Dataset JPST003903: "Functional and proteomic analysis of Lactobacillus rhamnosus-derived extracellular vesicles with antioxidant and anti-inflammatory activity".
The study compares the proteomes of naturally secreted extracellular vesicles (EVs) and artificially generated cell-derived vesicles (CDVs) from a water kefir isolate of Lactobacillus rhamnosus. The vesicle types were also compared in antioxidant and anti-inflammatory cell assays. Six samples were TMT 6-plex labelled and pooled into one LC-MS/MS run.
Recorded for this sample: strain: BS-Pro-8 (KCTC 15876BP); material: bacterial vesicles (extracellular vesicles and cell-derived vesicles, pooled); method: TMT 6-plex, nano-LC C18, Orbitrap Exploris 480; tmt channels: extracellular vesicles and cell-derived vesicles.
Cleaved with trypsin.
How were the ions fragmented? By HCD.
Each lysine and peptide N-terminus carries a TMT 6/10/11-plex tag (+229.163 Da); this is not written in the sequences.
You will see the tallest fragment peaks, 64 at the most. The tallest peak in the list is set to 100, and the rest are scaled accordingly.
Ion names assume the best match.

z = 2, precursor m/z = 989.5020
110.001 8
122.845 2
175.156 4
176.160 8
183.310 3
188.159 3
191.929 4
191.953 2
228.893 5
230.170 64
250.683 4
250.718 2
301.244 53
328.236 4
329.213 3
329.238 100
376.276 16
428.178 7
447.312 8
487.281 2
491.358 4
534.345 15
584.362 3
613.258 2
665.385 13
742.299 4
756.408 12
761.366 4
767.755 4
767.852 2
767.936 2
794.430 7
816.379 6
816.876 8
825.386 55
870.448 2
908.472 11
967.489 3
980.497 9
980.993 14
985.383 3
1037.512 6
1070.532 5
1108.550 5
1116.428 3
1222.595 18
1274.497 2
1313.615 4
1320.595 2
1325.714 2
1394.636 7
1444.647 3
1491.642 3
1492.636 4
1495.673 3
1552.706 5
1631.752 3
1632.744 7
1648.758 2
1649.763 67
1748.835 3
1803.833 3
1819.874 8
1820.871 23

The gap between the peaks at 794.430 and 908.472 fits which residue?
The gap amounts to 114.042; the matching residue is asparagine (N) at residue mass 114.043.

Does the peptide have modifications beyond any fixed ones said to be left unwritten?
Modifications to report: none.

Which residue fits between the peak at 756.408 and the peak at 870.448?
Measured gap 114.040 versus residue mass 114.043: a match to asparagine (N).

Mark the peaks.
  376.276 y1+ +K
  447.312 y2+ +A
  534.345 y3+ +S
  665.385 y4+ +M
  794.430 y5+ +E
  908.472 y6+ +N
  1037.512 y7+ +E
  1108.550 y8+ +A
  1222.595 y9+ +N
  1394.636 y11+ +GD
  1552.706 y13+ +GT
  1649.763 y14+ +P
  825.386 y14++
  329.238 b1+ +V
  584.362 b4+ +PGT
  756.408 b6+ +GD
  870.448 b7+ +N
  1070.532 b9+ +AE
  1313.615 b11+ +NE
  1444.647 b12+ +M
  1320.595 y10-NH3+
  767.852 y13-H2O++
  1631.752 y14-H2O+
  1632.744 y14-NH3+
  816.379 y14-H2O++
  816.876 y14-NH3++
  301.244 a1+
  980.497 prec-H2O++
  980.993 prec-NH3++
  428.178 internal-PGTGD
  230.170 whole tag

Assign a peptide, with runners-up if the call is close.
VPGTGDNAENEMSAK
Chance of being right: 99%

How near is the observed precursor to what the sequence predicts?
Theoretical m/z 989.5012; mass error +0.8 ppm.

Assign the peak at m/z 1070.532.
mz=1070.532; ion=b9+; description=the first 9 residues (VPGTGDNAE), charge 1+

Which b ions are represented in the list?
b1, b4, b6, b7, b9, b11 and b12.

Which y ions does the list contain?
y1, y2, y3, y4, y5, y6, y7, y8, y9, y11, y13 and y14.